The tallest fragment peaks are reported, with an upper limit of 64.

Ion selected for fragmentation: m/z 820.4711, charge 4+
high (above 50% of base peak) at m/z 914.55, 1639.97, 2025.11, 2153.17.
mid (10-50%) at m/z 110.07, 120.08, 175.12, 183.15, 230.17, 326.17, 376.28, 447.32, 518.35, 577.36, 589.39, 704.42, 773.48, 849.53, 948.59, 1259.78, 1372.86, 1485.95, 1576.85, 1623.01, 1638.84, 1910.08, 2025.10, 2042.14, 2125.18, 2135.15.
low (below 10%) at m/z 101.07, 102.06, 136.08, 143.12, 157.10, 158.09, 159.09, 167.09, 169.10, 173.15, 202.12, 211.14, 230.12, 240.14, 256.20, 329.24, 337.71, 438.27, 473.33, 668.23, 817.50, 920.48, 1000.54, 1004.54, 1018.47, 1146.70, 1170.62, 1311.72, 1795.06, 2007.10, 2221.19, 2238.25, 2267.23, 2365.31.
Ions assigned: 376.28 is y1 | 447.32 is y2 | 518.35 is y3 | 589.39 is y4 | 704.42 is y5 | 817.50 is y6 | 914.55 is y7 | 849.53 is b3 | 948.59 is b4 | 1146.70 is b6 | 1259.78 is b7 | 1372.86 is b8 | 1485.95 is b9 | 1623.01 is b10 | 1795.06 is b12 | 1910.08 is b13 | 2025.11 is b14 | 2153.17 is b15 | 2365.31 is b17 | 2007.10 is b14-H2O | 1004.54 is b14-NH3 2+ | 2135.15 is b15-H2O | 2125.18 is a15 | 183.15 is int. PI-CO | 211.14 is int. PI | 326.17 is int. PID | 101.07 is imm(Q) | 110.07 is imm(H) | 120.08 is imm(F) | 230.17 is cleaved tag
Assignment: [TMT6plex]-K[TMT6plex]FDVPTLILHGDDDQIVPIDAAAK[TMT6plex]
Estimated probability: 99%
PTMs: a TMT 6/10/11-plex tag on the N-terminus, a TMT 6/10/11-plex tag on K1 and a TMT 6/10/11-plex tag on K24; Error: +0.7 ppm; Matched intensity: 63%; Backbone bonds with an ion: 18 of 23; Species: Cupriavidus necator; Residues whose order the peaks leave open: K1-D3, P5-T6, G11-D12, I16-V17

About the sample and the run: Organism(s): Cupriavidus necator H16. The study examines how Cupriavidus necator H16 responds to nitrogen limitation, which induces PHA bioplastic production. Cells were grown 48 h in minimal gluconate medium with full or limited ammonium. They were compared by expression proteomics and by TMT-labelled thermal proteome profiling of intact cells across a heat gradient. Recorded for this sample: strain: H16; material: cells. Digestion was done with trypsin. The mass spectrometer used for acquisition was Q Exactive. Note that fragments of known charge are reported as if singly charged.